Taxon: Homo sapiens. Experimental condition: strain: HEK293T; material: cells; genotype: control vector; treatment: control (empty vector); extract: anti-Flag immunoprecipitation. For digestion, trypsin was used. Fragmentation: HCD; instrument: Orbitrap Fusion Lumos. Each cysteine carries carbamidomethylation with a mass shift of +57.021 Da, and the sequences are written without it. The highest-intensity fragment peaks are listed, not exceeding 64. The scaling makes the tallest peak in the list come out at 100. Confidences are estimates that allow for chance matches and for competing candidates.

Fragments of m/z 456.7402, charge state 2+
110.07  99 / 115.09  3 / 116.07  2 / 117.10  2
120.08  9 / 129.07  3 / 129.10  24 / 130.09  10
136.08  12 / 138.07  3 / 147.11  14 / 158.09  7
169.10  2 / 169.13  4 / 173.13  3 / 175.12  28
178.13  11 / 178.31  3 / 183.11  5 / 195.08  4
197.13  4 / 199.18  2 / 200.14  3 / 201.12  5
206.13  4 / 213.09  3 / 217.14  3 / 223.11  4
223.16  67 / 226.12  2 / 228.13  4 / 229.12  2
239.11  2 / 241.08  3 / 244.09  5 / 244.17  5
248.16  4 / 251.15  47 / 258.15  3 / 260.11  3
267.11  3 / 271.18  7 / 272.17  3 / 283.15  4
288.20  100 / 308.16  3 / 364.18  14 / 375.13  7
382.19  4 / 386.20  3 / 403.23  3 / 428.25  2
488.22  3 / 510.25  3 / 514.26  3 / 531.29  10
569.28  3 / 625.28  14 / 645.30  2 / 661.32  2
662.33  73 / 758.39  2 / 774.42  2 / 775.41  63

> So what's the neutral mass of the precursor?
911.466 Da, obtained as 2 × (m/z − 1.00728).

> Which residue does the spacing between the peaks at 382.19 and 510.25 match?
The match is glutamine (Q): gap 128.06, residue mass 128.06.

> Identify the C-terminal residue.
Arginine (R).

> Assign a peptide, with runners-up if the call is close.
HLMQDLR
Reliability: 99%

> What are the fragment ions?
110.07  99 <H immonium> / 115.09  3 <unknown> / 116.07  2 <unknown> / 117.10  2 <unknown>
120.08  9 <unknown> / 129.07  3 <unknown> / 129.10  24 <unknown> / 130.09  10 <unknown>
136.08  12 <unknown> / 138.07  3 <unknown> / 147.11  14 <unknown> / 158.09  7 <y1-NH3>
169.10  2 <unknown> / 169.13  4 <unknown> / 173.13  3 <unknown> / 175.12  28 <y1>
178.13  11 <unknown> / 178.31  3 <unknown> / 183.11  5 <unknown> / 195.08  4 <unknown>
197.13  4 <unknown> / 199.18  2 <unknown> / 200.14  3 <unknown> / 201.12  5 <internal DL-CO>
206.13  4 <unknown> / 213.09  3 <unknown> / 217.14  3 <unknown> / 223.11  4 <unknown>
223.16  67 <a2> / 226.12  2 <unknown> / 228.13  4 <unknown> / 229.12  2 <internal DL>
239.11  2 <unknown> / 241.08  3 <unknown> / 244.09  5 <internal QD> / 244.17  5 <unknown>
248.16  4 <unknown> / 251.15  47 <b2> / 258.15  3 <unknown> / 260.11  3 <internal MQ>
267.11  3 <unknown> / 271.18  7 <y2-NH3> / 272.17  3 <unknown> / 283.15  4 <unknown>
288.20  100 <y2> / 308.16  3 <unknown> / 364.18  14 <b3-H2O> / 375.13  7 <internal MQD>
382.19  4 <b3> / 386.20  3 <y3-NH3> / 403.23  3 <y3> / 428.25  2 <unknown>
488.22  3 <unknown> / 510.25  3 <b4> / 514.26  3 <y4-NH3> / 531.29  10 <y4>
569.28  3 <unknown> / 625.28  14 <b5> / 645.30  2 <y5-NH3> / 661.32  2 <unknown>
662.33  73 <y5> / 758.39  2 <y6-NH3> / 774.42  2 <unknown> / 775.41  63 <y6>

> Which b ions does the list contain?
b2, b3, b4 and b5.

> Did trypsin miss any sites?
None.

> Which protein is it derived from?
Ribosome biogenesis protein BRX1 homolog (BRIX1, Q8TDN6), residues 76 to 82.